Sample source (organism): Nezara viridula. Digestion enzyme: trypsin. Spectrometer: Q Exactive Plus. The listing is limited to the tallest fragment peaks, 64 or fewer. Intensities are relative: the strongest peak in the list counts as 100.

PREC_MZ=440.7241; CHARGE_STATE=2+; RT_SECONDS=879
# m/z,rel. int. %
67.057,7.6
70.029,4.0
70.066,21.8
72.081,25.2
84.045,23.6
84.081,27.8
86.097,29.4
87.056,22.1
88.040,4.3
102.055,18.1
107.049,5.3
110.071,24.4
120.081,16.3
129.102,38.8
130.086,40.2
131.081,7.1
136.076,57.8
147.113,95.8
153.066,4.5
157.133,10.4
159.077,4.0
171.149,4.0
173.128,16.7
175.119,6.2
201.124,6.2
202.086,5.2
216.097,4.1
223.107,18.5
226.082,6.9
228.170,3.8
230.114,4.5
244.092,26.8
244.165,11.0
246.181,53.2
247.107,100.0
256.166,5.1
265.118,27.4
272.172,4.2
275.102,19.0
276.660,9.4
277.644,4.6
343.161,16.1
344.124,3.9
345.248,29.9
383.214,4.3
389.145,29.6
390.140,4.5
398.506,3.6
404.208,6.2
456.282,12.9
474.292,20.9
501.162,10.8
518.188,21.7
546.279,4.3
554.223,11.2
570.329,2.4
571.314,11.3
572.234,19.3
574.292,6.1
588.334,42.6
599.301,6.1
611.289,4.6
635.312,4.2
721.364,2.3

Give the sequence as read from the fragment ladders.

Precursor: m/z 440.7241; charge: 2+; neutral mass: 879.434 Da.

Reading from the C-terminal end, the y series starts at water plus a proton (19.018):
y1 147.113: +128.095 = K
y2 246.181: +99.068 = V
y3 345.248: +99.067 = V
y4 474.292: +129.044 = E
y5 588.334: +114.042 = N
From the last y ion to the whole peptide (MH+): 292.11 = a gap (could be E + Y, in either order)

Result: [gap 292.11]NEVVK, incomplete where a mass is shown.

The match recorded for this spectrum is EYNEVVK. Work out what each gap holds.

EY weighs 292.106, for the gap of 292.11.
Total: 879.434 Da calculated, 879.434 Da from the precursor.

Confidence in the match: high
Assignments:
147.11: y1
246.18: y2
345.25: y3
474.29: y4
588.33: y5
129.10: y1-H2O
130.09: y1-NH3
228.17: y2-H2O
456.28: y4-H2O
570.33: y5-H2O
275.10: b2-H2O
389.15: b3-H2O
518.19: b4-H2O
102.06: a1
265.12: a2
216.10: internal NE-CO
226.08: internal NE-H2O
244.09: internal NE
343.16: internal NEV
72.08: imm(V)
84.05: imm(E-H2O)
84.08: imm(K-NH3)
87.06: imm(N)
136.08: imm(Y)